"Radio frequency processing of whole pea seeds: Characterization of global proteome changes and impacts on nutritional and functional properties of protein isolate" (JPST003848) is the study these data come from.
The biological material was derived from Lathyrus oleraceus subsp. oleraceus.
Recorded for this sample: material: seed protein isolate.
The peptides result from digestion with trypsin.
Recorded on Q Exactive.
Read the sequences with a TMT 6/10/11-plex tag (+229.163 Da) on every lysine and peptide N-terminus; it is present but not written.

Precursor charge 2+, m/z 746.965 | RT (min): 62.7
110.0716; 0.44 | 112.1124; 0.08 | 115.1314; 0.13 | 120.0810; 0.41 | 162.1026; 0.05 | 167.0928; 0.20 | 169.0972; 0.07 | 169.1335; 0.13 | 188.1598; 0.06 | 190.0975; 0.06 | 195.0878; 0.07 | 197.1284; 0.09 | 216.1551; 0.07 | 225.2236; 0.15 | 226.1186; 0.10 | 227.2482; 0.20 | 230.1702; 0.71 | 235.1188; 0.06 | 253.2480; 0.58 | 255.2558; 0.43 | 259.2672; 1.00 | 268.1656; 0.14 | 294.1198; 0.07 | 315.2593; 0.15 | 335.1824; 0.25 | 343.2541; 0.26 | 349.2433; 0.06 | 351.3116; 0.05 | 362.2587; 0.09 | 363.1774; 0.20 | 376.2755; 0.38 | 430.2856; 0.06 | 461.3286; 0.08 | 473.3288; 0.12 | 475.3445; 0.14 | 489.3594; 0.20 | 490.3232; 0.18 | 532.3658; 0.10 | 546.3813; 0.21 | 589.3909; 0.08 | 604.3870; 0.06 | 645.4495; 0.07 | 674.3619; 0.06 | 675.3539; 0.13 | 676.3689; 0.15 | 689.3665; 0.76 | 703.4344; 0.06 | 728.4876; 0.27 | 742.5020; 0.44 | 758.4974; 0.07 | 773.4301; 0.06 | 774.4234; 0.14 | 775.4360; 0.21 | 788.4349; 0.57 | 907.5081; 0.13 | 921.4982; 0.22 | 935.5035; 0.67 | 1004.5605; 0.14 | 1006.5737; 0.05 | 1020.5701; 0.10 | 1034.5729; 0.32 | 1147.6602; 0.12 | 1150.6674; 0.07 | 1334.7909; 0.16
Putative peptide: LFVNSVDLK
How sure: low, 45%
Next best: IFVNSVDIK (low, 45%)
These differ only by I and L, which have the same mass.
Neutral mass: 1491.915 Da
Marked peaks under the best match:
  120.08 imm F
  230.17 whole tag
  315.26 a1
  343.25 b1
  376.28 y1
  489.36 y2
  490.32 b2
  589.39 b3
  604.39 y3
  703.43 b4
  1004.56 b7
  1150.67 y8